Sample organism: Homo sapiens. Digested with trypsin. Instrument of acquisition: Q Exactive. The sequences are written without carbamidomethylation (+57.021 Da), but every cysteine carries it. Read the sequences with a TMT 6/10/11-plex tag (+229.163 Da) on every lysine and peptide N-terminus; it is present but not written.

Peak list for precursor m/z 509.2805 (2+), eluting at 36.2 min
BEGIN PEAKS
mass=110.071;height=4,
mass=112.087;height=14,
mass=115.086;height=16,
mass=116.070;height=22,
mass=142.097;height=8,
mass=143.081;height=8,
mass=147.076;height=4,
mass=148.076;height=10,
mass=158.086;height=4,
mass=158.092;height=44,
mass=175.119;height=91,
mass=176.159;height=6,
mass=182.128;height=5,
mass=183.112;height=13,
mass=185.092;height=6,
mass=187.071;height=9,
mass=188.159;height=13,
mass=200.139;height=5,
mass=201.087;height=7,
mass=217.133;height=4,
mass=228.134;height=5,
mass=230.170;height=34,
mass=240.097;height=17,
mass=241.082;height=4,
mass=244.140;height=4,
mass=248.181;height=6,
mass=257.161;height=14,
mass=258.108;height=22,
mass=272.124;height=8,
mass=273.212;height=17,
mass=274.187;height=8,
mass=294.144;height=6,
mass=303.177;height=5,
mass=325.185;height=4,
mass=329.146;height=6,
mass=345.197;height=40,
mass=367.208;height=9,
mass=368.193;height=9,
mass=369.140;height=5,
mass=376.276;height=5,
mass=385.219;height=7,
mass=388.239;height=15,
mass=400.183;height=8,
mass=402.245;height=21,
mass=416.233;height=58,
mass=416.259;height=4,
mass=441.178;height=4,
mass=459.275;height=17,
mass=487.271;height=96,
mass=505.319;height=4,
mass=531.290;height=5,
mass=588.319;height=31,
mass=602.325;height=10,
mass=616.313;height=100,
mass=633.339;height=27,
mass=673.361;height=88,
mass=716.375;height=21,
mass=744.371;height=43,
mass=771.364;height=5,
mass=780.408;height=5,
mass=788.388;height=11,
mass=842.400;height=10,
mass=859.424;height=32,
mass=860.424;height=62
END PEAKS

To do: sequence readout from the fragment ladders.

Precursor: m/z 509.2805; charge: 2+; neutral mass: 1016.546 Da.

y series, read from the C-terminus, beginning at water plus a proton (19.018):
y1 175.119: +156.101 = R
y2 274.187: +99.068 = V
y3 402.245: +128.058 = Q
y4 531.290: +129.045 = E
y5 602.325: +71.035 = A
y6 673.361: +71.036 = A
Difference between MH+ and the last y ion: 344.19 = D with the terminal +229.16

b series from the N-terminal end, starting value H+ (1.007):
b1 345.197: +344.190 = D with the terminal +229.16
b2 416.233: +71.036 = A
b3 487.271: +71.038 = A
b4 616.313: +129.042 = E
b5 744.371: +128.058 = Q
From the last b ion up to MH+ less water: 255.17 = possibly R + V (order not shown)

The assignment is DAAEQVR, and calculation gives its mass as 1016.545 Da.

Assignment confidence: confident
Annotation:
  112.09 imm. R-NH3
  115.09 int(AA-CO)
  143.08 int(AA)
  158.09 y1-NH3
  175.12 y1
  200.14 int(QV-CO)
  201.09 int(AE)
  228.13 int(QV)
  230.17 intact tag
  240.10 int(EQ-H2O)
  257.16 y2-NH3
  258.11 int(EQ)
  272.12 int(AAE)
  274.19 y2
  329.15 int(AEQ)
  345.20 b1
  385.22 y3-NH3
  388.24 a2
  400.18 int(AAEQ)
  402.25 y3
  416.23 b2
  459.28 a3
  487.27 b3
  531.29 y4
  588.32 a4
  602.33 y5
  616.31 b4
  673.36 y6
  716.38 a5
  744.37 b5